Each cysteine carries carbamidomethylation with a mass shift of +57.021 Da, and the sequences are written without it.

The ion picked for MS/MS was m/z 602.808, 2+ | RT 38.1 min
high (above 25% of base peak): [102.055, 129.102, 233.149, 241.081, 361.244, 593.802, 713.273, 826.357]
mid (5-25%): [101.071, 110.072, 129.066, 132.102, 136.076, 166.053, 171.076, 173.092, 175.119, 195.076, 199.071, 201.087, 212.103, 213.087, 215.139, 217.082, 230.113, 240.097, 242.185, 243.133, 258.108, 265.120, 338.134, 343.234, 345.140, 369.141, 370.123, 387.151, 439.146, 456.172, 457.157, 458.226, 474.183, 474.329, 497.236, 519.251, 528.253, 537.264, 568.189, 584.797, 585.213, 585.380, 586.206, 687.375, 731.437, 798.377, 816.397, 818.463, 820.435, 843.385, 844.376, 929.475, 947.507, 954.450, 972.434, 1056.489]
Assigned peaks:
  132.102 y1
  233.149 y2
  361.244 y3
  474.329 y4
  731.437 y6
  818.463 y7
  947.507 y8
  258.108 b2
  387.151 b3
  474.183 b4
  844.376 b7
  537.264 b9²⁺
  215.139 y2-H2O
  343.234 y3-H2O
  240.097 b2-H2O
  241.081 b2-NH3
  369.141 b3-H2O
  370.123 b3-NH3
  456.172 b4-H2O
  457.157 b4-NH3
  585.213 b5-H2O
  713.273 b6-H2O
  826.357 b7-H2O
  954.450 b8-H2O
  1056.489 b9-NH3
  528.253 b9-H2O²⁺
  101.071 a1
  230.113 a2
  593.802 precursor-H2O²⁺
  199.071 int. ES-H2O
  217.082 int. ES
  242.185 int. IK
  345.140 int. SEQ
  458.226 int. SEQI
  102.055 imm E
Proposed peptide: QEESEQIKTL (confident)
Modifications: none | Molecular formula: C50H85N13O21 | Calculated monoisotopic mass: 1203.5983 Da | Share of listed intensity explained: 65% | Cleavages seen: 7 of 9 | Neutral mass: 1203.601 Da | Order not fixed by the main ion series: Q1-E2, E5-Q6

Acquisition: Source organism: Homo sapiens. Experimental condition: strain: HCC1937; material: cells; extract: HLA class I bound peptides (immunoprecipitation); method: Q Exactive. MS2 fragmentation method: HCD.